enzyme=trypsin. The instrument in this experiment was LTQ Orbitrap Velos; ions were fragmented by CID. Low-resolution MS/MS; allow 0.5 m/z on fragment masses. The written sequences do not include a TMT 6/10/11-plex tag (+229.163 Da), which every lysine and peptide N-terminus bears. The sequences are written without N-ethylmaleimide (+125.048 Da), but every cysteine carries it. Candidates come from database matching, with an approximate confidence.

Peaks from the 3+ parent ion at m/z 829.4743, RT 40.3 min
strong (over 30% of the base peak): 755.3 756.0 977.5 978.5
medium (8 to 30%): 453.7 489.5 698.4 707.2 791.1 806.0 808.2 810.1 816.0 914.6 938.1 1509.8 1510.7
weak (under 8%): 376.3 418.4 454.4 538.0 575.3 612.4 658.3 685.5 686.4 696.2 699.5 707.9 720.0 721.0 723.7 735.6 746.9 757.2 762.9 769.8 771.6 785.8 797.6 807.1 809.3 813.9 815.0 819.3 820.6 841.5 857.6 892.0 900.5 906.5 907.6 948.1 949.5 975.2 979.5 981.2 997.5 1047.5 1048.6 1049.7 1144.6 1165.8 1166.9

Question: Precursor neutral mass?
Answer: 2485.401 Da, where the mass equals 3 times (m/z − 1.00728).

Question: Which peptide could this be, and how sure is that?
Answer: AVVAQHAAPPPGIVEIDSEK
Certainty: high

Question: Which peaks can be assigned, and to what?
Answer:
376.3  y1
949.5  y6
1048.6  y7
658.3  y10^2
1509.8  y12
755.3  y12^2
791.1  y13^2
698.4  b5
906.5  b7
453.7  b7^2
977.5  b8
489.5  b8^2
720.0  b13^2
948.1  b17^2
575.3  y3-NH3
1144.6  y8-NH3
707.2  y4 or y11^2
699.5  b5 isotope
907.6  b7 isotope
978.5  b8 isotope
1049.7  y7 isotope
1510.7  y12 isotope

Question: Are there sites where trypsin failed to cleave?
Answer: None present.